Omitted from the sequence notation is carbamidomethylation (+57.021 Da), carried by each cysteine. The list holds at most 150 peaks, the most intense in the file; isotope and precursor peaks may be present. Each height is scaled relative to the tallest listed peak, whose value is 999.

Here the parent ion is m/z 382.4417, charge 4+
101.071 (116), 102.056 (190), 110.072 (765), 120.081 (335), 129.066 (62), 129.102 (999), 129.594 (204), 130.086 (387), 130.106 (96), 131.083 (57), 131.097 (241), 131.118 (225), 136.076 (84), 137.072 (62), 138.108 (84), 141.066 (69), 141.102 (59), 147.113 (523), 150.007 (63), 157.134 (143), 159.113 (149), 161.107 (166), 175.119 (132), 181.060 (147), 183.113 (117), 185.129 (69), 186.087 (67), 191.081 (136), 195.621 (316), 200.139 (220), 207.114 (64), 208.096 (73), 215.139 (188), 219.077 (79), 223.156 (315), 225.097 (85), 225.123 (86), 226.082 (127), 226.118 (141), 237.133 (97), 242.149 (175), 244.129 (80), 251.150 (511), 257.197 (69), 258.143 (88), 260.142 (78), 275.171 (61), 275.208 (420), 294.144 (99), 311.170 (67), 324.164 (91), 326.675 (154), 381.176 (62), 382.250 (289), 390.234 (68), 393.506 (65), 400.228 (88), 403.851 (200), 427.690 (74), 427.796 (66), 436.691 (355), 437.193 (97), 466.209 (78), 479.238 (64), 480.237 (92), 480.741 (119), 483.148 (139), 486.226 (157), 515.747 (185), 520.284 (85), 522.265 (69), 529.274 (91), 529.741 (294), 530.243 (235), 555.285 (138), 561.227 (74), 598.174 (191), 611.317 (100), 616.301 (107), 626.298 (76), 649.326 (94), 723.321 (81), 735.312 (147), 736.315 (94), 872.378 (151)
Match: IQNLSVHDDDDKK
Est. probability: 0.99
Lower-ranked matches: -
Modified residues: none; Elemental formula: C63H103N19O25; Theoretical neutral mass: 1525.7372 Da; Explained intensity: 46%; Backbone bonds with an ion: 8 of 12; Protein's organism: Physcomitrium patens; Neutral mass: 1525.738 Da; Residues whose order the peaks leave open: I1-Q2, N3-L4
Matched peaks: 101.071: imm(Q); 110.072: imm(H); 129.102: y1-18; 129.594: y2-17^2+; 130.086: y1-17; 130.106: y1-18 M+1; 138.108: y2^2+; 147.113: y1; 195.621: y3^2+; 225.123: b2-17; 242.149: b2; 244.129: y4-18^2+; 257.197: y2-18; 275.208: y2; 324.164: int SVH; 390.234: y3; 427.690: y7-18^2+; 436.691: y7^2+; 437.193: y7^2+ M+1; 483.148: int HDDD; 486.226: y8^2+; 529.741: y9^2+; 530.243: y9^2+ M+1; 735.312: y6; 736.315: y6 M+1; 872.378: y7

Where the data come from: Sample species: Physcomitrium patens. Experimental condition: material: protonema; treatment: low light; mixed genotypes: wild type background (plastid roGFP2 sensor line) and gr1 knockout. Proteins were subjected to digestion with trypsin. The instrument in this experiment was Q Exactive; ions were fragmented by HCD.